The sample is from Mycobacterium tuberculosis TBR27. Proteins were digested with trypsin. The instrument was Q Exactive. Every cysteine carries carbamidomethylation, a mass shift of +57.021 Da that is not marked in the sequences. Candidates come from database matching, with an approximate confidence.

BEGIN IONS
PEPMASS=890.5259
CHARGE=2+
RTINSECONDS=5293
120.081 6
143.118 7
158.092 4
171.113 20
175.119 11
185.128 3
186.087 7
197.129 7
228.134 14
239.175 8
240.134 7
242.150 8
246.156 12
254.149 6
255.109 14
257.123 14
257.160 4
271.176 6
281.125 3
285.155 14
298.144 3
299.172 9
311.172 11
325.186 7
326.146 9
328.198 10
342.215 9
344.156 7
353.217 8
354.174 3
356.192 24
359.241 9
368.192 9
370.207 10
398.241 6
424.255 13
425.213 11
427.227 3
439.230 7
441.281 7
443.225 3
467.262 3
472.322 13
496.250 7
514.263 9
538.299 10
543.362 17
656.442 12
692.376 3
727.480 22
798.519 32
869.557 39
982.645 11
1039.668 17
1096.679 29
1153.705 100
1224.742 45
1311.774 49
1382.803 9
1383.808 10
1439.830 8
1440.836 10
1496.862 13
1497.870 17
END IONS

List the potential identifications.
VAIGGASAGGGLAAALALLAR (confidence 0.99)

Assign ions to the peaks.
175.119,y1
246.156,y2
359.241,y3
472.322,y4
543.362,y5
656.442,y6
727.480,y7
798.519,y8
869.557,y9
982.645,y10
1039.668,y11
1096.679,y12
1153.705,y13
1224.742,y14
1311.774,y15
1382.803,y16
1439.830,y17
1496.862,y18
171.113,b2
398.241,b5
158.092,y1-NH3
342.215,y3-NH3
538.299,b7-H2O
143.118,a2
185.128,internal AI
186.087,internal GGA
228.134,internal IGG
242.150,internal AIG
285.155,internal GGGL
299.172,internal AIGG
1383.808,y16 isotope
1440.836,y17 isotope
1497.870,y18 isotope